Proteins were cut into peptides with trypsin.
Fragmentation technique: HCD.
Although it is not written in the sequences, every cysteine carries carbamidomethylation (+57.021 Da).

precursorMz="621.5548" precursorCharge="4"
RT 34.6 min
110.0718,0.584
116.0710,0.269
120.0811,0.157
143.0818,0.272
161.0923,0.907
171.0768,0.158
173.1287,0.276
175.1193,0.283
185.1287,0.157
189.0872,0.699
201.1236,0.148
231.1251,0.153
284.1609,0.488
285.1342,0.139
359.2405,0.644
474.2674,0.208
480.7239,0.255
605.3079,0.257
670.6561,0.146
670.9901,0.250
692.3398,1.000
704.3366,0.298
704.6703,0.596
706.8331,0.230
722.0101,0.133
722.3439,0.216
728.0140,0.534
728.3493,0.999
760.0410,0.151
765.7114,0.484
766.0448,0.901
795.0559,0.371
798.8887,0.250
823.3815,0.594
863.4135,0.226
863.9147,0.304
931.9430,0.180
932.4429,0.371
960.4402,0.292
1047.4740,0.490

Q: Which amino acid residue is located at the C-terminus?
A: Arginine (R).

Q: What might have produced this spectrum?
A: TSLATFHEGKHNISHMSMDIAR, probability 99%

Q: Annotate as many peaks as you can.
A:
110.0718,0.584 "immonium H"
116.0710,0.269 "?"
120.0811,0.157 "immonium F"
143.0818,0.272 "?"
161.0923,0.907 "a2"
171.0768,0.158 "b2-H2O"
173.1287,0.276 "int SL-CO"
175.1193,0.283 "y1"
185.1287,0.157 "int LA"
189.0872,0.699 "b2"
201.1236,0.148 "int SL"
231.1251,0.153 "?"
284.1609,0.488 "b3-H2O"
285.1342,0.139 "int FH"
359.2405,0.644 "y3"
474.2674,0.208 "y4"
480.7239,0.255 "y8^2"
605.3079,0.257 "y5"
670.6561,0.146 "b18^3"
670.9901,0.250 "b18^3 13C"
692.3398,1.000 "y6"
704.3366,0.298 "y18^3"
704.6703,0.596 "y18^3 13C"
706.8331,0.230 "?"
722.0101,0.133 "?"
722.3439,0.216 "?"
728.0140,0.534 "y19^3"
728.3493,0.999 "y19^3 13C"
760.0410,0.151 "?"
765.7114,0.484 "y20^3"
766.0448,0.901 "y20^3 13C"
795.0559,0.371 "?"
798.8887,0.250 "y14^2"
823.3815,0.594 "y7"
863.4135,0.226 "y15^2"
863.9147,0.304 "y15^2 13C"
931.9430,0.180 "y16^2"
932.4429,0.371 "y16^2 13C"
960.4402,0.292 "y8"
1047.4740,0.490 "y9"

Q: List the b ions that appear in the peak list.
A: b2 and b18.

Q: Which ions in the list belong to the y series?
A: y1, y3, y4, y5, y6, y7, y8, y9, y14, y15, y16, y18, y19 and y20.

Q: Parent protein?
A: WD repeat and FYVE domain-containing protein 1 (WDFY1, Q8IWB7), residues 357 to 378.